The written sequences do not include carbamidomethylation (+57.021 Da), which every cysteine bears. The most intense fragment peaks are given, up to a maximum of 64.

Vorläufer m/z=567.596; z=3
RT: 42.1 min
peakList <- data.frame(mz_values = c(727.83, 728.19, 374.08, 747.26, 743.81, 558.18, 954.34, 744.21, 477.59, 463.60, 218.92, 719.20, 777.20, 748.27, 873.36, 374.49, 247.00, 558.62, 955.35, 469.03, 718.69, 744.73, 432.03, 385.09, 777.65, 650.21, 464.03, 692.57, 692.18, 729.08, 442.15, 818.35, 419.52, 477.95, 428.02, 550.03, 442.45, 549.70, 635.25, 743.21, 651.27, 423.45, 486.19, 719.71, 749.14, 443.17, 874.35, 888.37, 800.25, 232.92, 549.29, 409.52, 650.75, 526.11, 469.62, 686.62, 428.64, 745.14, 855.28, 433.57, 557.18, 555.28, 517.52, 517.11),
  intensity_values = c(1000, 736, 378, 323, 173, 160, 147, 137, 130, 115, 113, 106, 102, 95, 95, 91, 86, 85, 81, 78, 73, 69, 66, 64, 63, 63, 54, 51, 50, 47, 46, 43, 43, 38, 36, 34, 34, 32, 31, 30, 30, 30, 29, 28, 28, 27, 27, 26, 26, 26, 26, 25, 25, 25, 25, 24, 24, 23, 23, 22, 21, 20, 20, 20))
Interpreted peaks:
| m/z | ion |
|---|---|
| 650.21 | y5+ |
| 747.26 | y6+ +P |
| 374.08 | y6++ |
| 818.35 | y7+ +A |
| 692.18 | y12++ |
| 727.83 | y13++ +A |
| 777.20 | y14++ +V |
| 247.00 | b2+ +FV |
| 442.15 | b8++ |
| 954.34 | b9+ +A |
| 477.59 | b9++ |
| 526.11 | b10++ +P |
| 558.18 | y10-NH3++ or y10-H2O++ |
| 719.20 | y13-NH3++ or y13-H2O++ |
| 748.27 | y6+ M+1 |
| 955.35 | b9+ M+1 |
Interpretation: FVANHGPCAPSMAWR
Probability: 99%
PTMs: only the fixed ones
Formula: C75H109N23O19S2
Backbone bonds with an ion: 6 of 14
Observed mass: 1699.766 Da
Order taken from the database: N4-C8, S11-R15

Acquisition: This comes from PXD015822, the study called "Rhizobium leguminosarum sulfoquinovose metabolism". Sampled organism(s): Rhizobium cf. leguminosarum. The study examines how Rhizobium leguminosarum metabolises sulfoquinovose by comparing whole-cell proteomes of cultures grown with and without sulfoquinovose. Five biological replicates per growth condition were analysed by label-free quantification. Sample details: material: whole cell lysate; treatment: sulfoquinovose. Cleavage enzyme: trypsin. Acquired on LTQ Orbitrap Elite with CID. MS2 resolution: low (0.5 m/z tolerance).